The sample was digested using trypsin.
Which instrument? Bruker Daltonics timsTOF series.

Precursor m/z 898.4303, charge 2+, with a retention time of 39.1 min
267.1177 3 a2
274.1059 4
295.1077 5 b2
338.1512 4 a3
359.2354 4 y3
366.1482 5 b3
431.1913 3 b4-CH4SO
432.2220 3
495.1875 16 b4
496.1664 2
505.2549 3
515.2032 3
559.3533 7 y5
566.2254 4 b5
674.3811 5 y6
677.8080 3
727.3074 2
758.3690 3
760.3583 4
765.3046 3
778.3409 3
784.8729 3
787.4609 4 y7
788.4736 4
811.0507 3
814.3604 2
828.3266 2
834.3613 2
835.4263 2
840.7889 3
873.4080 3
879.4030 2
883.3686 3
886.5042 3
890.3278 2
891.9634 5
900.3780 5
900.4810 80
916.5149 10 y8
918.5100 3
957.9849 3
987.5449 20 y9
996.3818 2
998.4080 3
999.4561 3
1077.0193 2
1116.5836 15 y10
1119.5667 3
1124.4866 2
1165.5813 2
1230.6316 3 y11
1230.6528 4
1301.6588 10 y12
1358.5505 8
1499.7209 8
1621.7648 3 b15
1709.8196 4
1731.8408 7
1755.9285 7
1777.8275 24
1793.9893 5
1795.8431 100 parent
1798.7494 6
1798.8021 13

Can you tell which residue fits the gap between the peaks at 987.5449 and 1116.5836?
A difference of 129.0387 is observed; it matches glutamate (E), residue mass 129.0426.

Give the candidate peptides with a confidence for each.
1) M(ox)FAEANEAELDSILAR, 0.99

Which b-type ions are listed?
b2, b3, b4, b5 and b15.

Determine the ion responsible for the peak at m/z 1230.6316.
That's y11 at m/z 1230.6316, in other words the last 11 residues (NEAELDSILAR), charge 1+.

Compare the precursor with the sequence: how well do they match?
Referenced to the computed m/z of 898.4302, the error is +0.1 ppm.

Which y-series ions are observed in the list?
y3, y5, y6, y7, y8, y9, y10, y11 and y12.